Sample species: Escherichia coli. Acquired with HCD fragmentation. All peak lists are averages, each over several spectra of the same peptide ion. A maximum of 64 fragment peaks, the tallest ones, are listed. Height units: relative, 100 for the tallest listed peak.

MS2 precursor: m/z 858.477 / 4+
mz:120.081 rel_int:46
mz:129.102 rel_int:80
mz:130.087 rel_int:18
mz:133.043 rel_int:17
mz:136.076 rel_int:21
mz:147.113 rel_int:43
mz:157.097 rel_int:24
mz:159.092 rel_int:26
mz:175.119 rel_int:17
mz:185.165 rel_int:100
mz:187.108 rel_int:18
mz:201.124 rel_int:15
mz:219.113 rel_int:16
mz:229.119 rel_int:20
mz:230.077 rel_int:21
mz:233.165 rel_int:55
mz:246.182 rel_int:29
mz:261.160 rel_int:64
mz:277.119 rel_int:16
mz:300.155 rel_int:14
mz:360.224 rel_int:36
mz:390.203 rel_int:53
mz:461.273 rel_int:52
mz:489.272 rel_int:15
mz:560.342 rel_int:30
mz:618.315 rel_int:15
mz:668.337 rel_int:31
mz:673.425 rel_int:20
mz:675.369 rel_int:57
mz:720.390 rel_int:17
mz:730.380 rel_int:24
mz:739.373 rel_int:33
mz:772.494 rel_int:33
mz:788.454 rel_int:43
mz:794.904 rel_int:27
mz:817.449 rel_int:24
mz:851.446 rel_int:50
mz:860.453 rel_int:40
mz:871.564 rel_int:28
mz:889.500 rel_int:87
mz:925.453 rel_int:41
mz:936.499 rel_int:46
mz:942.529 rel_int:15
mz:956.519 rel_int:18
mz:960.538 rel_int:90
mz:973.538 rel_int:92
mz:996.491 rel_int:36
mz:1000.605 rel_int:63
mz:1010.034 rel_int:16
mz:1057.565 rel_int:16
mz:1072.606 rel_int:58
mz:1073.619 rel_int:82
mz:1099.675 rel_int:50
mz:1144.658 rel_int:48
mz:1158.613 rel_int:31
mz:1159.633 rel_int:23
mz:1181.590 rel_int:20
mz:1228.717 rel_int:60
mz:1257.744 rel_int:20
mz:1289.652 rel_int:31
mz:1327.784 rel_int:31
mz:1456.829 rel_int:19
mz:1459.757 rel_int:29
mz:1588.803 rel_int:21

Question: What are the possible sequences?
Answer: GVSYDKPIIVSC(+57.02)GSGVTAAVVLLALATLDVTNVK [secure, 99%]

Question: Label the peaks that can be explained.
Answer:
147.113 → y1
246.182 → y2
360.224 → y3
461.273 → y4
560.342 → y5
675.369 → y6
788.454 → y7
889.500 → y8
960.538 → y9
1073.619 → y10
1144.658 → y11
1257.744 → y12
157.097 → b2
860.453 → b8
973.538 → b9
1072.606 → b10
1159.633 → b11
130.087 → y1-NH3
942.529 → y9-H2O
956.519 → b9-NH3
129.102 → a2
187.108 → internal VS
201.124 → internal VT
229.119 → internal LD
133.043 → Imm-C(cam)
136.076 → Imm-Y

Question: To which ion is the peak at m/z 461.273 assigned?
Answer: Peak at m/z 461.273, assigned y4: the last 4 residues (TNVK), charge 1+.

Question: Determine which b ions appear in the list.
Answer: b2, b8, b9, b10 and b11.

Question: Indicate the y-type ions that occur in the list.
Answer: y1, y2, y3, y4, y5, y6, y7, y8, y9, y10, y11 and y12.